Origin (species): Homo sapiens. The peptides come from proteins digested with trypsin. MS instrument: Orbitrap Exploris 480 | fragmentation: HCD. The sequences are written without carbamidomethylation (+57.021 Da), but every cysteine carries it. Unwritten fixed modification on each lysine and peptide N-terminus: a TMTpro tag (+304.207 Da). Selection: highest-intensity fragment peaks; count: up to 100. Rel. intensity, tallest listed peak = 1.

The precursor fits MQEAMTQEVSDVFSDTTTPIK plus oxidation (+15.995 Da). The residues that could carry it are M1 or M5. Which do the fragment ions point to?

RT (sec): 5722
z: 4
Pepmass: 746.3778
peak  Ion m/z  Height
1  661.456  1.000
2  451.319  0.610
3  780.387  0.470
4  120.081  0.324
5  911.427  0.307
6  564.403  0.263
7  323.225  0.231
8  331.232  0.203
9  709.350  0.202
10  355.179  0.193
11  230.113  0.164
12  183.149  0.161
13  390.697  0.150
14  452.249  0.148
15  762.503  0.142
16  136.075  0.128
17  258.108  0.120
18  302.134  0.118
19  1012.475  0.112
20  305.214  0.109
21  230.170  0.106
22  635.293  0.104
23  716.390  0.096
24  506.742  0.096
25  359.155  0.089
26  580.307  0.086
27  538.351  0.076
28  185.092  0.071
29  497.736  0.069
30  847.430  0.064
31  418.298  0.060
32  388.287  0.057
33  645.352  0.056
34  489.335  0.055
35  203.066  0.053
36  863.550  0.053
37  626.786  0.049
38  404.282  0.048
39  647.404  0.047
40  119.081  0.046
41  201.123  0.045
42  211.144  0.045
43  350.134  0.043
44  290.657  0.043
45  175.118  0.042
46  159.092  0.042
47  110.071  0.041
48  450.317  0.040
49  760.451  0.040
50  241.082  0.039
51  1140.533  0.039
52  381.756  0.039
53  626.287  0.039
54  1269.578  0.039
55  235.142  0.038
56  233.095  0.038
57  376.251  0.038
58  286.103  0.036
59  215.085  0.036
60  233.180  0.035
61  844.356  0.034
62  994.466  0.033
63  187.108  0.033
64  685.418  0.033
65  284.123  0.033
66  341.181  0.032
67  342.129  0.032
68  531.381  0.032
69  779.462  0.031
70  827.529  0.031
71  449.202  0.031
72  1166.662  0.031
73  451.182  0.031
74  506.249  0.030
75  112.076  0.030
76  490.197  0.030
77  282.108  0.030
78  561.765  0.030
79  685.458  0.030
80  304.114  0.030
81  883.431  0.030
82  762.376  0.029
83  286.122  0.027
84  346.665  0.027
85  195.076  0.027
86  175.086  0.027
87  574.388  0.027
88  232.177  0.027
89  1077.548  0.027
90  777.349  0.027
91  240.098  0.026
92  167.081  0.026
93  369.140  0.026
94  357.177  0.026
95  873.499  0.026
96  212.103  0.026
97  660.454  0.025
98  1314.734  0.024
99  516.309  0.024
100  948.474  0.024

M(ox)QEAMTQEVSDVFSDTTTPIK, with M1 as the site. What is seen for b1 at 452.249, b3 at 709.350 and b4 at 780.387 fits M1 and does not fit M5.

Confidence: very high
Annotation:
| m/z | ion |
|---|---|
| 451.319 | y1 |
| 564.403 | y2 |
| 661.456 | y3 |
| 331.232 | y3(2+) |
| 762.503 | y4 |
| 381.756 | y4(2+) |
| 863.550 | y5 |
| 1166.662 | y8 |
| 452.249 | b1 |
| 580.307 | b2 |
| 709.350 | b3 |
| 780.387 | b4 |
| 911.427 | b5 |
| 1012.475 | b6 |
| 1140.533 | b7 |
| 1269.578 | b8 |
| 516.309 | b2-CH4SO |
| 645.352 | b3-CH4SO |
| 716.390 | b4-CH4SO |
| 762.376 | b4-H2O |
| 847.430 | b5-CH4SO |
| 948.474 | b6-CH4SO |
| 994.466 | b6-H2O |
| 883.431 | a5 |
| 183.149 | int PI-CO |
| 187.108 | int VS |
| 203.066 | int SD |
| 211.144 | int PI |
| 212.103 | int TQ-H2O |
| 215.085 | int MT-H2O |
| 230.113 | int TQ |
| 233.095 | int MT |
| 240.098 | int QE-H2O |
| 258.108 | int QE |
| 284.123 | int VSD-H2O |
| 286.103 | int SDT-H2O |
| 302.134 | int VSD |
| 304.114 | int SDT |
| 350.134 | int FSD |
| 357.177 | int QEV |
| 359.155 | int TQE |
| 449.202 | int SDVF |
| 451.182 | int FSDT |
| 490.197 | int MTQE |
| 120.081 | immonium F |
| 305.214 | cleaved tag |